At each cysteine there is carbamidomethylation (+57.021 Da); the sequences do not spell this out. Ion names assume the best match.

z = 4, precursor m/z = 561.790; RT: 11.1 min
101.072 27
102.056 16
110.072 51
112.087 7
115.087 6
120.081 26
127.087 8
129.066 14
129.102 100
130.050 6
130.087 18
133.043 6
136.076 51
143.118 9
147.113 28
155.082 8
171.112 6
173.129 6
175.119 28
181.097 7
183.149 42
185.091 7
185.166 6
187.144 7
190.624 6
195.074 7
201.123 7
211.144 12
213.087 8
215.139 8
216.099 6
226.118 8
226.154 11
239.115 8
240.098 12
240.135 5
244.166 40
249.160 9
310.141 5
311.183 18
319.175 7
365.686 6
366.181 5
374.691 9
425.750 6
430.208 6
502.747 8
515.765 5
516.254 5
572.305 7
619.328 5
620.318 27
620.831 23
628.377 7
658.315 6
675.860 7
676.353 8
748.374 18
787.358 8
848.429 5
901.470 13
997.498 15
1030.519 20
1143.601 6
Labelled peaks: 147.11 y1+; 244.17 y2+; 628.38 y5+; 901.47 y8+; 1030.52 y9+; 515.77 y9++; 1143.60 y10+; 572.31 y10++; 620.83 y11++; 155.08 b2+; 311.18 b3+; 620.32 b6+; 748.37 b7+; 374.69 b7++; 502.75 b9++; 129.10 y1-H2O+; 130.09 y1-NH3+; 226.15 y2-H2O+; 675.86 y12-H2O++; 676.35 y12-NH3++; 365.69 b7-H2O++; 366.18 b7-NH3++; 430.21 b8-NH3++; 127.09 a2+; 310.14 int(PPN(+0.98)); 101.07 immonium Q; 102.06 immonium E; 112.09 immonium R-NH3
Assignment: GPRPPN(+0.98)QQQPIEGTDRVEPK
How sure: likely
Lower-ranked matches: GPRPPNQ(+0.98)QQPIEGTDRVEPK [unlikely]
Too few site-determining ions to place the modification firmly.
Precursor neutral mass: 2243.131 Da

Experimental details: The biological material was derived from Homo sapiens. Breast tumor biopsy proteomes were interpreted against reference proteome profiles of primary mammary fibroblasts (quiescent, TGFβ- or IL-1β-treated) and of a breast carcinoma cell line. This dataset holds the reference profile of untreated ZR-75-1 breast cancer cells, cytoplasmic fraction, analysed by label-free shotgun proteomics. Conditions of this sample: strain: ZR-75-1; material: cultured breast cancer cells; health: breast carcinoma cell line; method: label-free LC-MS/MS, Q Exactive. Cleavage enzyme: trypsin. How were the ions fragmented? By HCD.